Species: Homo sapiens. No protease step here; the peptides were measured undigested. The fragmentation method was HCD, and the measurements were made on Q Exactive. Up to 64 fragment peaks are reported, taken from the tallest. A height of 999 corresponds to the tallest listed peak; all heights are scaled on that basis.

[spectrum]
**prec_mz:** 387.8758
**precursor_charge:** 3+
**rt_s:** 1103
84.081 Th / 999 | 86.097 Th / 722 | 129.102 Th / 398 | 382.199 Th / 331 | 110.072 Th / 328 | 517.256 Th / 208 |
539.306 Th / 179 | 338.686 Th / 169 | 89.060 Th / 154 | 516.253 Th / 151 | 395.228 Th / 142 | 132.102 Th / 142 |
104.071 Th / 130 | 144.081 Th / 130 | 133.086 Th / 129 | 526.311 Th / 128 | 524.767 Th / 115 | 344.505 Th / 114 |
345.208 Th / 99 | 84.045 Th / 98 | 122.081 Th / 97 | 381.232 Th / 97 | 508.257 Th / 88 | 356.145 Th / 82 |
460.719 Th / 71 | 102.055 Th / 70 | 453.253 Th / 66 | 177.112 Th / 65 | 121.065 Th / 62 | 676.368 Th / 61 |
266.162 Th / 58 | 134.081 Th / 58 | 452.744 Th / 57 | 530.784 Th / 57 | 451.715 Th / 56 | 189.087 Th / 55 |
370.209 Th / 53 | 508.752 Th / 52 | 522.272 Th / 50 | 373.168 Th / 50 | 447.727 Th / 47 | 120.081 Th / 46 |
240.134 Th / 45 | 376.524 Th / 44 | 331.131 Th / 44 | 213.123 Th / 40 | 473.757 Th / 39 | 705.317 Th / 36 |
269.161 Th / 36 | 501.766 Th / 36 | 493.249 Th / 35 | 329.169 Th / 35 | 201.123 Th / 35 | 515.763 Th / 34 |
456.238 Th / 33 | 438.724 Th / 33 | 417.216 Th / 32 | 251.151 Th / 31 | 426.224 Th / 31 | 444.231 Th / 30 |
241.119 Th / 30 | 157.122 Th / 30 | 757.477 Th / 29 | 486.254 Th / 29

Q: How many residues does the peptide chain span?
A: 9 residues.

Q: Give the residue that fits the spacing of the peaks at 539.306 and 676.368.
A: The match is histidine (H): gap 137.062, residue mass 137.059.

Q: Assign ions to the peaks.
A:
Imm-E-H2O 84.045
Imm-K-NH3 84.081
Imm-L/I 86.097
Imm-E 102.055
Imm-H 110.072
b2-NH3++ 121.065
y1 132.102
b2-H2O 240.134
b2-NH3 241.119
y2-H2O 251.151
y2 269.161
y5++ 338.686
b3-NH3 356.145
b3 373.168
precursor-NH3+++ 382.199
y6++ 395.228
b7-NH3++ 438.724
y7-NH3++ 444.231
y7++ 452.744
b4 486.254
y8-H2O++ 508.257
y8-NH3++ 508.752
b8++ 515.763
y4 539.306
y5 676.368

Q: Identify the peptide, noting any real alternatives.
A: KEDIHNRHL
Confidence: confident

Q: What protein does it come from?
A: Transcription elongation factor A protein-like 9 (TCEAL9, Q9UHQ7), residues 57 to 65.

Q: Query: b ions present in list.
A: b3, b4 and b8.

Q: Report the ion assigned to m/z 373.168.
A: The peak at m/z 373.168 is the ion b3, which here means the first 3 residues (KED), charge 1+.